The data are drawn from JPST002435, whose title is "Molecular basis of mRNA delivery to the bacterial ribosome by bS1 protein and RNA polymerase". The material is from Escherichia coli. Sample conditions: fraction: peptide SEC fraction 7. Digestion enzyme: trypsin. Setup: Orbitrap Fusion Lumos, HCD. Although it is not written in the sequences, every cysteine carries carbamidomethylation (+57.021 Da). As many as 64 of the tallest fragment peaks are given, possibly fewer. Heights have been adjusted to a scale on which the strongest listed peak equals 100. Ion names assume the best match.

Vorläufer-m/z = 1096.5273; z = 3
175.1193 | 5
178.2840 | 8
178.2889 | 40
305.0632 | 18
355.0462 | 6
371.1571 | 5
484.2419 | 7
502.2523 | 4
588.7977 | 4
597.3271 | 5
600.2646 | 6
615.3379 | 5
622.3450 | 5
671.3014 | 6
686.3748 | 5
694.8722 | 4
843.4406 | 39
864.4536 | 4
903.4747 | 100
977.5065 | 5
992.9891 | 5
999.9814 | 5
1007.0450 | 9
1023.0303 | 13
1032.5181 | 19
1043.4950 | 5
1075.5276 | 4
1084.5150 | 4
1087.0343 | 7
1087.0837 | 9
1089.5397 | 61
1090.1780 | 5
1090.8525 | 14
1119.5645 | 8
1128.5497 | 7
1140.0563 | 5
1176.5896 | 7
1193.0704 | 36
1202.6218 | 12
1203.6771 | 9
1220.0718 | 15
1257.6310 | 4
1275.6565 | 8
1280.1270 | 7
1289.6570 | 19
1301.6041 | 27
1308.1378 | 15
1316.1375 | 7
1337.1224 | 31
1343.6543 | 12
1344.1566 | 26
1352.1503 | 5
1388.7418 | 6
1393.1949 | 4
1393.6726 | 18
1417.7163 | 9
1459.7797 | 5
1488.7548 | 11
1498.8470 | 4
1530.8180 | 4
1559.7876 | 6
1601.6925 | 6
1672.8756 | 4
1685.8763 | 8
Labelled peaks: 1257.6310 is y11, 1140.0563 is y21++, 1220.0718 is y22++ +C, 1301.6041 is y23++ +Y, 1337.1224 is y24++ +A, 1393.6726 is y25++ +L, 502.2523 is b5, 615.3379 is b6 +L, 686.3748 is b7 +A, 371.1571 is b4-H2O, 484.2419 is b5-H2O, 597.3271 is b6-H2O, 1090.8525 is p-NH3+++
Proposed peptides:
- SATELLAYCNETGYSLSGLAM(ox)QNELALHSK - 60%
Measured neutral mass: 3286.560 Da